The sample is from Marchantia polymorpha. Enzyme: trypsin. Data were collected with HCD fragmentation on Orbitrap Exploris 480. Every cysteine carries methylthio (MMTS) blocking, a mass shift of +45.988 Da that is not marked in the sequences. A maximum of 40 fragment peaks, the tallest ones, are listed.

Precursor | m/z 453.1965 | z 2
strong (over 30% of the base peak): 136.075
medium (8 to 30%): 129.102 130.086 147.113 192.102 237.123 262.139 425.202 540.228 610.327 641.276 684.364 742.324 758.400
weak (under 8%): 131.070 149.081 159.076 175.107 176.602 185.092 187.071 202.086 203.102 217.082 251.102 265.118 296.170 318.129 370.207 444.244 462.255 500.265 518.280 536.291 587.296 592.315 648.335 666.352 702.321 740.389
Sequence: YTTDYDK (confidence 0.99)
Calculated mass: 904.3814 Da; Matched intensity: 62%; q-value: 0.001; Protein match: Chlorophyll a-b binding protein, chloroplastic (AXG93_3457s1140, A0A176VZD6); Measured neutral mass: 904.378 Da; Stretches of unproven order: none
Fragment annotation:
ion	m/z
immonium Y	136.075
y5	641.276
a2	237.123
y6	742.324
y2	262.139
y3	425.202
y1-NH3	130.086
y1	147.113
y1-H2O	129.102
y4	540.228
internal TT-CO	175.107
internal TTD	318.129
internal TD	217.082
internal TT-H2O	185.092
internal TT	203.102
b2	265.118